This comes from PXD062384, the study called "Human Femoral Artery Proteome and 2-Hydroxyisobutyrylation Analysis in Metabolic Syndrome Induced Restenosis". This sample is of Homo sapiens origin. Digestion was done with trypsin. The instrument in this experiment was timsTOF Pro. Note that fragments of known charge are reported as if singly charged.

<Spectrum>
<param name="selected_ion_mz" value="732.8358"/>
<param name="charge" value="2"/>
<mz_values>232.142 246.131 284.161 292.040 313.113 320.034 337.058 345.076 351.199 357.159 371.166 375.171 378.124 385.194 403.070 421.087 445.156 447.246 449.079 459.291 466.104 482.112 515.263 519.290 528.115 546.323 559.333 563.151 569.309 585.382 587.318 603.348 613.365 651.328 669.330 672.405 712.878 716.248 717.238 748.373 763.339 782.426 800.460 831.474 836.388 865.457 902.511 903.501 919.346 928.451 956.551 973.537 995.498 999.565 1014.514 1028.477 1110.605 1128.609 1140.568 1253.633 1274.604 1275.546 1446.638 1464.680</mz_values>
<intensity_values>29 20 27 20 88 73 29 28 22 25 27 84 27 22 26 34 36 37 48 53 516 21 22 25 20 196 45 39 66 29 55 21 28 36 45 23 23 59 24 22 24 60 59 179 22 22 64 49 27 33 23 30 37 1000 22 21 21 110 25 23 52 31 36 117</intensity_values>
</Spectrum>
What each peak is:
* 459.291 = y4
* 546.323 = y5
* 831.474 = y7
* 902.511 = y8
* 999.565 = y9
* 1128.609 = y10
* 337.058 = b2
* 466.104 = b3
* 563.151 = b4
* 919.346 = b7
* 1110.605 = y10-H2O
* 320.034 = b2-NH3
* 449.079 = b3-NH3
* 716.248 = b6-NH3
* 515.263 = internal WSQL
* 669.330 = internal PAVWSQ
Suggested sequence: C[+119.0041]NEPAVWSQLAK
Match confidence: 85%
Other contenders: none found
Formula: C62H97N17O20S2
Calculated mass: 1463.6537 Da
Precursor mass error: +2.3 ppm
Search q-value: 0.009
Taxon: Homo sapiens
Order taken from the database: C1-N2, V6-W7, Q9-K12